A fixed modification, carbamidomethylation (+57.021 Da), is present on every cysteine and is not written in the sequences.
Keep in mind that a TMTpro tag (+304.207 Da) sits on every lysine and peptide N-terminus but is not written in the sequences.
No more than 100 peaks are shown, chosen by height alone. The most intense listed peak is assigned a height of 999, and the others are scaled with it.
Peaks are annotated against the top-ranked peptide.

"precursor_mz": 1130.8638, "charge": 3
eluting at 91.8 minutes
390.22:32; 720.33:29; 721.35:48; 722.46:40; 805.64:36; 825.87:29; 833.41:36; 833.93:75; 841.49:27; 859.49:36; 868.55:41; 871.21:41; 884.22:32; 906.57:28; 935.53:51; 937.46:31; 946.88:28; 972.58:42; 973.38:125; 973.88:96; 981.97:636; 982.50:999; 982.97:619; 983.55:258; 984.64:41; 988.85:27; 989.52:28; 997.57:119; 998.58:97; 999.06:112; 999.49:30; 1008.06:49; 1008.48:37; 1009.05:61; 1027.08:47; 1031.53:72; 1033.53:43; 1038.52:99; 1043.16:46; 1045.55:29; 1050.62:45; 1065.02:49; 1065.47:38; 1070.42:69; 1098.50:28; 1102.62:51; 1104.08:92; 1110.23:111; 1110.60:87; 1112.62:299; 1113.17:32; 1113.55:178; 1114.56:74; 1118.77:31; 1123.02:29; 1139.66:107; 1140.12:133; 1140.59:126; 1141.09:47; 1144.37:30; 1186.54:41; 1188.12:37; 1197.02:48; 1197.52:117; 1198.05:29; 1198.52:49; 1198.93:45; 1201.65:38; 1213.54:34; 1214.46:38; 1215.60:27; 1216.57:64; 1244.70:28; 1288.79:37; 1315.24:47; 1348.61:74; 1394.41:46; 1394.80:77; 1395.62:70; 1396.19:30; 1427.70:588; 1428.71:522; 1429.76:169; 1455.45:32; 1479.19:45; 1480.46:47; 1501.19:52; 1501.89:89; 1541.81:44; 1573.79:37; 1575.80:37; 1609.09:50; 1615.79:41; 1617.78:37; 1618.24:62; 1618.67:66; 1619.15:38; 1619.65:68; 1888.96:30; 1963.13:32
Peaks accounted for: no assignments
Sequences that fit: none found
Neutral mass: 3389.570 Da

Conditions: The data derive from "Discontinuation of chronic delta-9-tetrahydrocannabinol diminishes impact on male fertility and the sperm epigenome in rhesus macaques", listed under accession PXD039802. The sample comes from Macaca mulatta. Conditions of this sample: run type: fraction series; material: seminal fluid; mixed conditions: pre-THC, moderate THC, heavy THC and post-discontinuation samples plus pooled reference. The peptides come from proteins digested with trypsin. Instrument: Orbitrap Fusion. Fragment tolerance: 0.5 m/z.